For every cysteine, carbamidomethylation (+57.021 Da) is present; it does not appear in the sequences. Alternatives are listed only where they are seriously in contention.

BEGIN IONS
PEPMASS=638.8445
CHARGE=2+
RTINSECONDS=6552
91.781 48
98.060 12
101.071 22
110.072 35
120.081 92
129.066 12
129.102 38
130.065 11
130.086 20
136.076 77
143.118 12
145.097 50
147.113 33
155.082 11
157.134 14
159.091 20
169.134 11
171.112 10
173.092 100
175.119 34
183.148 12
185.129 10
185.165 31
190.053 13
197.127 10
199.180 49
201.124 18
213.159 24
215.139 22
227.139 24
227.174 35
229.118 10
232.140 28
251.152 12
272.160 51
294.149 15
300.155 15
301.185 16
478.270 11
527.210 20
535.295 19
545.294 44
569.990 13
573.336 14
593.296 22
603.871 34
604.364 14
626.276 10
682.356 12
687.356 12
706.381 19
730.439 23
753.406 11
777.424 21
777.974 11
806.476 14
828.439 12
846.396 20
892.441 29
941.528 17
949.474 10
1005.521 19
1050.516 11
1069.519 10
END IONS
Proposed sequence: TAVLDAIDALM[Oxidation]K - very high
Modified residues: oxidation on M11; Formula: C55H97N13O19S; Theoretical neutral mass: 1275.6744 Da; Precursor mass error: +0.0 ppm; Share of listed intensity explained: 31%; Backbone bonds with an ion: 9 of 11; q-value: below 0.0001; Protein match: Ran GTPase-activating protein 1 (Rangap1, P46061); Residues: 490-501; Neutral mass: 1275.674 Da; Order not fixed by the main ion series: T1-A2, A9-L10
Ion assignments:
| m/z | ion |
|---|---|
| 147.113 | y1+ |
| 294.149 | y2+ |
| 478.270 | y4+ |
| 593.296 | y5+ |
| 706.381 | y6+ |
| 777.424 | y7+ |
| 892.441 | y8+ |
| 1005.521 | y9+ |
| 173.092 | b2+ |
| 272.160 | b3+ |
| 129.102 | y1-H2O+ |
| 130.086 | y1-NH3+ |
| 941.528 | y9-CH4SO+ |
| 155.082 | b2-H2O+ |
| 145.097 | a2+ |
| 300.155 | internal LDA |

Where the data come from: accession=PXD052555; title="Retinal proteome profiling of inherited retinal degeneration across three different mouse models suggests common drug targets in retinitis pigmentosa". Origin (species): Mus musculus. The sample: material: retina; genotype: Pde6b rd10 homozygous; health: retinitis pigmentosa model; time: postnatal day 38; setting: dark rearing to postnatal day 28, then cyclic light rearing for 9 days; sex: female. The digest was prepared with trypsin. Instrument used: Q Exactive. Fragmentation used: HCD.